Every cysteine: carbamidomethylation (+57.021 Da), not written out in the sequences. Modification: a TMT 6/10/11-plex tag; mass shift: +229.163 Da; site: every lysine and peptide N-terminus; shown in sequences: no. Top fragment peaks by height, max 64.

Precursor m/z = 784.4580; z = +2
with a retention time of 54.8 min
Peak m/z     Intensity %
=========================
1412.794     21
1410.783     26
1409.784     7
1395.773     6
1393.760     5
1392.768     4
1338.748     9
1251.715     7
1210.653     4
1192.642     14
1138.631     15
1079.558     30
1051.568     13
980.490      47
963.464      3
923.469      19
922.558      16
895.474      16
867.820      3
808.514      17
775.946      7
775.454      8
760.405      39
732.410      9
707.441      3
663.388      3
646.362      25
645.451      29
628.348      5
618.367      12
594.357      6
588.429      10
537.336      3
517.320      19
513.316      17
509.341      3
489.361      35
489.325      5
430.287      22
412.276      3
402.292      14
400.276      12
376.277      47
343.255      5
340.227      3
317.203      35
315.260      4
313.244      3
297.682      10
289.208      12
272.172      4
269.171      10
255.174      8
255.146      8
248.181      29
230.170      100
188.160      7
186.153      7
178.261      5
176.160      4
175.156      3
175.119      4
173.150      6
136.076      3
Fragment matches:
* 376.277 = y1 +K
* 489.361 = y2 +L
* 588.429 = y3 +V
* 645.451 = y4 +G
* 808.514 = y5 +Y
* 922.558 = y6 +N
* 1138.631 = y8 +SE
* 1251.715 = y9 +L
* 317.203 = b1 +S
* 430.287 = b2 +L
* 517.320 = b3 +S
* 646.362 = b4 +E
* 760.405 = b5 +N
* 923.469 = b6 +Y
* 980.490 = b7 +G
* 1079.558 = b8 +V
* 1192.642 = b9 +L
* 412.276 = b2-H2O
* 628.348 = b4-H2O
* 963.464 = b7-NH3
* 289.208 = a1
* 402.292 = a2
* 489.325 = a3
* 618.367 = a4
* 732.410 = a5
* 895.474 = a6
* 1051.568 = a8
* 775.454 = precursor-H2O^2+
* 775.946 = precursor-NH3^2+
* 136.076 = imm. Y
* 230.170 = intact tag
Sequence: SLSENYGVLK
Estimated probability: 99%
Modifications: only the fixed ones; Elemental formula: C65[13C]8H120N14[15N]2O21; Calculated mass: 1566.9023 Da; Matched intensity: 72%; Cleavages seen: 9 of 9; Neutral mass: 1566.901 Da; Order not shown by the fragments: none

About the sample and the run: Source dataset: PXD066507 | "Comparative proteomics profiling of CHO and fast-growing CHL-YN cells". The specimen is from Cricetulus griseus. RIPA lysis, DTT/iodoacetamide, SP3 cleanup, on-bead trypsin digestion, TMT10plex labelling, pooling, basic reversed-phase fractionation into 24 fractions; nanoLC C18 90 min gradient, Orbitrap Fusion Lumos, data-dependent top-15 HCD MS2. The sample: tmt channels: CHO-K1-IgG cells, CHL-YN-IgG cells, lung tissue (triplicates); fraction: 12. Peptides were generated by digestion with trypsin. Which instrument and fragmentation? Orbitrap Fusion Lumos and HCD.